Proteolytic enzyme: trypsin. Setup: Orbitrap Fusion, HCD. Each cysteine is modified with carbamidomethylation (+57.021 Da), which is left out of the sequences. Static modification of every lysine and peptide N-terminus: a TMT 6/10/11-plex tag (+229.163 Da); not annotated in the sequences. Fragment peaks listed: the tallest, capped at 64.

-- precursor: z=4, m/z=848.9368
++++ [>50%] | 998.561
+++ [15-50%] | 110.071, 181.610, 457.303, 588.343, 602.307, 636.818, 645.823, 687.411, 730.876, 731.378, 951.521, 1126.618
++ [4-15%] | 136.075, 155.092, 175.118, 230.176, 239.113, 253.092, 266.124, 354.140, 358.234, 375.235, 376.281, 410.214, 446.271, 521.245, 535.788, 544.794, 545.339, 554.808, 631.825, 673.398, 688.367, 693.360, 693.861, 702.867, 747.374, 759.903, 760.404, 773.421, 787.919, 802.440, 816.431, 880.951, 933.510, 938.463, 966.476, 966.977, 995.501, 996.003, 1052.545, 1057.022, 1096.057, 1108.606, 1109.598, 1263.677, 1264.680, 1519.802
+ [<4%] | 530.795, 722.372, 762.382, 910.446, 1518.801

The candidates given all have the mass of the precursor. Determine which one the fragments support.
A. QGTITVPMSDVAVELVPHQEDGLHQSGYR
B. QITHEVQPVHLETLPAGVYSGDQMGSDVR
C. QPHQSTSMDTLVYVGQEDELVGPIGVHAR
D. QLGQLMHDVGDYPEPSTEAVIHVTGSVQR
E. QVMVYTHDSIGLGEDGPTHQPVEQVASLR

It is E, QVMVYTHDSIGLGEDGPTHQPVEQVASLR. How many b and y ions does each candidate match? 2 for A, 2 for B, 5 for C, 2 for D and 24 for E.

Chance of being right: 99%
Peaks accounted for:
175.118,y1
375.235,y3
446.271,y4
545.339,y5
673.398,y6
802.440,y7
998.561,y9
1126.618,y10
1263.677,y11
1518.801,y14
759.903,y14^2+
910.446,y17^2+
966.977,y18^2+
995.501,y19^2+
358.234,b1
457.303,b2
588.343,b3
687.411,b4
951.521,b6
544.794,b7^2+
602.307,b8^2+
645.823,b9^2+
730.876,b11^2+
966.476,b16^2+
1108.606,y10-H2O
1109.598,y10-NH3
554.808,y10-H2O^2+
933.510,b6-H2O
535.788,b7-H2O^2+
636.818,b9-H2O^2+
693.360,b10-H2O^2+
693.861,b10-NH3^2+
722.372,b11-NH3^2+
1057.022,b18-NH3^2+
239.113,int. TH
253.092,int. HD
266.124,int. HQ
354.140,int. THD
110.071,immonium H
136.075,immonium Y
731.378,b11^2+ isotope
760.404,y14^2+ isotope
996.003,y19^2+ isotope
1264.680,y11 isotope
1519.802,y14 isotope